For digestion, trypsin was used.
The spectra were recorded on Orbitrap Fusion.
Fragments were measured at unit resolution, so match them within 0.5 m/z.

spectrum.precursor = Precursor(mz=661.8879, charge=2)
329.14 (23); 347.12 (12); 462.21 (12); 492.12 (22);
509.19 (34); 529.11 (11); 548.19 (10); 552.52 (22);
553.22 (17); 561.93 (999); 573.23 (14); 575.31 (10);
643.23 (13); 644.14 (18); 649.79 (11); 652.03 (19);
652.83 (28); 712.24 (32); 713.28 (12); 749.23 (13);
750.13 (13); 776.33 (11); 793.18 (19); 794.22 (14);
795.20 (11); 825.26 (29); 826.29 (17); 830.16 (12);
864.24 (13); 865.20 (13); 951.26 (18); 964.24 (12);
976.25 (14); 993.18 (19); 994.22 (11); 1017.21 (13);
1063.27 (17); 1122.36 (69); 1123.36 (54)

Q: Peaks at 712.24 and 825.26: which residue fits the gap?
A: It works out to 113.02, which fits leucine or isoleucine (L/I) (residue mass 113.08).

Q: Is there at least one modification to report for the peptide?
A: No reportable modification.

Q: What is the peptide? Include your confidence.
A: SIPSILHLDSLK
How sure: 99%

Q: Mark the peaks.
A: 712.24 [y6], 825.26 [y7], 1122.36 [y10], 561.93 [y10^2+], 329.14 [y3-H2O], 552.52 [y10-H2O^2+], 652.83 [parent-H2O^2+], 713.28 [y6 iso1], 826.29 [y7 iso1], 1123.36 [y10 iso1]

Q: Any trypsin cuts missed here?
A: The peptide contains none.

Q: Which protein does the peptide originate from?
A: UTP--glucose-1-phosphate uridylyltransferase (KP509_39G026800, A0A8T2PZY5), residues 417 to 428.

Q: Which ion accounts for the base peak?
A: The signal at m/z 561.93 is annotated y10^2+: the last 10 residues (PSILHLDSLK), charge 2+.

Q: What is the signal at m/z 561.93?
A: m/z 561.93 is due to y10^2+, that is, the last 10 residues (PSILHLDSLK), charge 2+.